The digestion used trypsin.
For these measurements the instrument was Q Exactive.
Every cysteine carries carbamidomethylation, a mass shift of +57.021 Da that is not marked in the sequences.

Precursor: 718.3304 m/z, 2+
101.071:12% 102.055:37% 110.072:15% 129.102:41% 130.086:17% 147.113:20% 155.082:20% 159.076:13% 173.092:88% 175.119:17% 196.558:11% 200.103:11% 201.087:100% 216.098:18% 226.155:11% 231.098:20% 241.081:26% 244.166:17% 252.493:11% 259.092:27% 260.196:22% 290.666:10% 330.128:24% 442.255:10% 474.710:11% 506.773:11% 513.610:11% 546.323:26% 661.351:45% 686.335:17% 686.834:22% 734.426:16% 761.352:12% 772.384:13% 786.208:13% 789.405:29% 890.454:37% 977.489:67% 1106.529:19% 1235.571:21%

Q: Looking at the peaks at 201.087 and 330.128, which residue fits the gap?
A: They sit 129.041 apart, and that matches glutamate (E) (residue mass 129.043).

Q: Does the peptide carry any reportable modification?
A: No, nothing to report.

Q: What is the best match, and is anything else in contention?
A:
#1 AEEESTQDSAQLK, 99%

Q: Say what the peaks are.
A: 101.071: Imm-Q; 102.055: Imm-E; 129.102: y1-H2O; 130.086: y1-NH3; 147.113: y1; 159.076: internal SA; 173.092: a2; 200.103: internal AQ; 201.087: b2; 231.098: internal EE-CO; 241.081: internal EE-H2O; 259.092: internal EE; 260.196: y2; 330.128: b3; 546.323: y5; 661.351: y6; 772.384: y7-NH3; 789.405: y7; 890.454: y8; 977.489: y9; 1106.529: y10; 1235.571: y11